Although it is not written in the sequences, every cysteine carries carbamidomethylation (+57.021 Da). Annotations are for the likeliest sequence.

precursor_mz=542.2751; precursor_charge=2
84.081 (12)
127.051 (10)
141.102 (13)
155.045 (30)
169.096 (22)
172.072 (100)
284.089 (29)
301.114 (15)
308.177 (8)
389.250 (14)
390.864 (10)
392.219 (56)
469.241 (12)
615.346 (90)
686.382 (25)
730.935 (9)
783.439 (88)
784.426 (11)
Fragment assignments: imm(K-17) (84.081) | internal PA-28 (141.102) | b2-17 (155.045) | internal PA (169.096) | b2 (172.072) | b3-17 (284.089) | b3 (301.114) | y4^2 (308.177) | y2 (389.250) | y6^2 (392.219) | internal PEK[GG] (469.241) | y4 (615.346) | y5 (686.382) | y6 (783.439)
Putative peptide: GNEPAPEK[GG]K [0.55]; or GNEPAPEKK[GG] [0.45]

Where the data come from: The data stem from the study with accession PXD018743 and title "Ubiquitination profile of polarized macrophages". Species sampled: Mus musculus. Experimental condition: material: macrophages; treatment: lipopolysaccharide; extract: K-ε-GG ubiquitin remnant peptide enrichment. Digestion of the proteins employed trypsin. Instrument and fragmentation method: Q Exactive, HCD.